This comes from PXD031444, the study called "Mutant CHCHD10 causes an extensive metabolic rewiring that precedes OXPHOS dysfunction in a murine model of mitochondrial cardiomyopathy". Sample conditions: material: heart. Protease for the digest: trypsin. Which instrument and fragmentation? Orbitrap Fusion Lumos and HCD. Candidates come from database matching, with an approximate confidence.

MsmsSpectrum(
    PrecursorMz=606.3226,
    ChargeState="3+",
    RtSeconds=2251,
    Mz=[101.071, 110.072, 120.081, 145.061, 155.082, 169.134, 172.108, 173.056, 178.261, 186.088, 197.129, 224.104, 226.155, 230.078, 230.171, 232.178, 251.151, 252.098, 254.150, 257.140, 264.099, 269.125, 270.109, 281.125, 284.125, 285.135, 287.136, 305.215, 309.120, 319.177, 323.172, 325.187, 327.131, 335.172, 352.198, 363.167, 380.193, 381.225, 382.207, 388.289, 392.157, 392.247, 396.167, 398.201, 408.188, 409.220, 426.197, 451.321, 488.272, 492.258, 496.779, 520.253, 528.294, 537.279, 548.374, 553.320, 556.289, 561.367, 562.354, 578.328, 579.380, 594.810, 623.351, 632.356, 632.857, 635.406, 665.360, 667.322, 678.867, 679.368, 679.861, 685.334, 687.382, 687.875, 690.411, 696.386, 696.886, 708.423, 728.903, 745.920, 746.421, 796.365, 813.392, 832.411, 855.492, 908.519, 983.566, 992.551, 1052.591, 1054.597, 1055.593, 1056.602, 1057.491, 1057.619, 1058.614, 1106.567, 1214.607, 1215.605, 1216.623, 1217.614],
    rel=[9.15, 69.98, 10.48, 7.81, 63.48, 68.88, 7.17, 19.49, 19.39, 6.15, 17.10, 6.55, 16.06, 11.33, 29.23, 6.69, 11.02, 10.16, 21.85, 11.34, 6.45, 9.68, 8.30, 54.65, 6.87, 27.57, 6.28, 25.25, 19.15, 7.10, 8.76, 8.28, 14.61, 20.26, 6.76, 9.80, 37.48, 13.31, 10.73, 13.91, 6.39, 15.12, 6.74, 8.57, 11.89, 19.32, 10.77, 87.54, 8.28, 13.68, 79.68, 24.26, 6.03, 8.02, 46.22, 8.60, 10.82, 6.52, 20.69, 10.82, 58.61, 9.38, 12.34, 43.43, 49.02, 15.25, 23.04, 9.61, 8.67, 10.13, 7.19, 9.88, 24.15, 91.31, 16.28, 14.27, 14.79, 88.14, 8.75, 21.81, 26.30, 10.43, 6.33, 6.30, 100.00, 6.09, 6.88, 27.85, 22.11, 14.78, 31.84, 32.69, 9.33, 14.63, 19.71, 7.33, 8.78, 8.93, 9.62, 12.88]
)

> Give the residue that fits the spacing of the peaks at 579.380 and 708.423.
The residue mass of glutamate (E) is 129.043, which matches the gap of 129.043.

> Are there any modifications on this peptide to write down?
Yes, specifically a TMTpro tag on K14.

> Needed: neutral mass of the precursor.
The m/z less the proton mass (1.00728), all multiplied by 3, is 1815.946 Da.

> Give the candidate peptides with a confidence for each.
GDGPVQGTIHFEQK[+304.2071], 99%

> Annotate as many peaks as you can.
[(101.071, "imm Q"), (110.072, "imm H"), (120.081, "imm F"), (145.061, "a2+"), (155.082, "int. GP"), (169.134, "int. PV-CO"), (173.056, "b2+"), (186.088, "int. QG"), (197.129, "int. PV"), (230.078, "b3+"), (251.151, "int. IH"), (254.150, "int. GPV"), (257.140, "int. HF-CO"), (269.125, "int. QGT-H2O"), (270.109, "int. DGP"), (285.135, "int. HF"), (287.136, "int. QGT"), (305.215, "tag ion"), (309.120, "b4-H2O+"), (325.187, "int. PVQ"), (327.131, "b4+"), (352.198, "int. TIH"), (382.207, "int. GPVQ"), (398.201, "a5+"), (408.188, "b5-H2O+"), (409.220, "int. GTIH"), (426.197, "b5+"), (451.321, "y1+"), (496.779, "y5++"), (553.320, "y6++"), (561.367, "y2-H2O+"), (562.354, "y2-NH3+"), (579.380, "y2+"), (623.351, "y8-H2O++"), (632.356, "y8++"), (632.857, "y8++ 13C"), (687.382, "y9-H2O++"), (687.875, "y9-NH3++"), (690.411, "y3-H2O+"), (696.386, "y9++"), (696.886, "y9++ 13C"), (708.423, "y3+"), (745.920, "y10++"), (746.421, "y10++ 13C"), (855.492, "y4+"), (992.551, "y5+")]

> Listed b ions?
b2, b3, b4 and b5.